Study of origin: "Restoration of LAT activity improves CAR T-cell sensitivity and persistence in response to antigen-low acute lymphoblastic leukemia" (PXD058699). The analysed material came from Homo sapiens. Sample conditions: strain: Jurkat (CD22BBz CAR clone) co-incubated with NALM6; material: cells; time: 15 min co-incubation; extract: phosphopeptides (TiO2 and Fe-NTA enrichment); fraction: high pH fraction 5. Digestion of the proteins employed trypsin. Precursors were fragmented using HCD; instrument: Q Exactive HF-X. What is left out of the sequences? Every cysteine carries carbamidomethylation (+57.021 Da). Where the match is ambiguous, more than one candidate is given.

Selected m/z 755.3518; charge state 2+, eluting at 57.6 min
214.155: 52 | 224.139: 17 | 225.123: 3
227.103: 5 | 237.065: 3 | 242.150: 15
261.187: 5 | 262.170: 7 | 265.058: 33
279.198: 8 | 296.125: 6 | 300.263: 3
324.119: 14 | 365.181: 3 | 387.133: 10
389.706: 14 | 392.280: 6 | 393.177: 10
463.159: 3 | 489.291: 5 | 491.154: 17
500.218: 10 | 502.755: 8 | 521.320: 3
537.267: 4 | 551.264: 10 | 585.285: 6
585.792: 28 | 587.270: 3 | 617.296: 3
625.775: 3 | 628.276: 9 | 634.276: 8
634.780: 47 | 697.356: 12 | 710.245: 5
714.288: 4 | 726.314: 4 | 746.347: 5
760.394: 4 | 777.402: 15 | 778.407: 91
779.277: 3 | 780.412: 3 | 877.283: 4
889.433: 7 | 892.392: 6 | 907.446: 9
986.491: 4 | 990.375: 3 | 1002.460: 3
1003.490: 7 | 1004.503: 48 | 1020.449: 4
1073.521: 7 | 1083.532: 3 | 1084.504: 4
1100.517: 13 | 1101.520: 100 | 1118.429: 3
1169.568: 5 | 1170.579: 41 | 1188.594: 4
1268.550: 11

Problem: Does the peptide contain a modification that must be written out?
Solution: Yes. Mods: phosphorylation on S4 and a SILAC label on K12.

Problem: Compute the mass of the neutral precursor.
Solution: (m/z − 1.00728) × 2 = 1508.689 Da.

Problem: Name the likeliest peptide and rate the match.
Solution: QLPS(+79.97)PEPCEIQK(+4.03)
Confidence: 99%

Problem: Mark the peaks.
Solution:
778.407: y6
214.155: a2
1004.503: y8
634.780: y10^2
1170.579: y10-H3PO4
265.058: internal-PS(+79.97)
585.792: y10-H3PO4^2
491.154: internal-PS(+79.97)PE
224.139: b2-H2O
242.150: b2
389.706: y6^2
1268.550: y10
387.133: internal-EPC
500.218: internal-PCEI
628.276: internal-PCEIQ
907.446: y7
279.198: y2
502.755: y8^2
889.433: y7-H2O
1073.521: y9-H3PO4
262.170: y2-NH3
392.280: y3
227.103: internal-PE
746.347: precursor-H2O^2
261.187: y2-H2O
537.267: y9-H3PO4^2
1020.449: b9-H3PO4
760.394: y6-H2O
726.314: internal-PEPCEI
714.288: b6-H2O
986.491: y8-H2O
237.065: internal-PS(+79.97)-CO
1118.429: b9
521.320: y4
225.123: b2-NH3
625.775: y10-H2O^2

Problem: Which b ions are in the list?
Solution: b2 and b9.

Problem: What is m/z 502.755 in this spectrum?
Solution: The ion y8^2 accounts for m/z 502.755: the last 8 residues (PEPCEIQK), charge 2+.

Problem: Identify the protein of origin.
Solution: Deubiquitinase MYSM1 (MYSM1, Q5VVJ2), residues 337 to 348.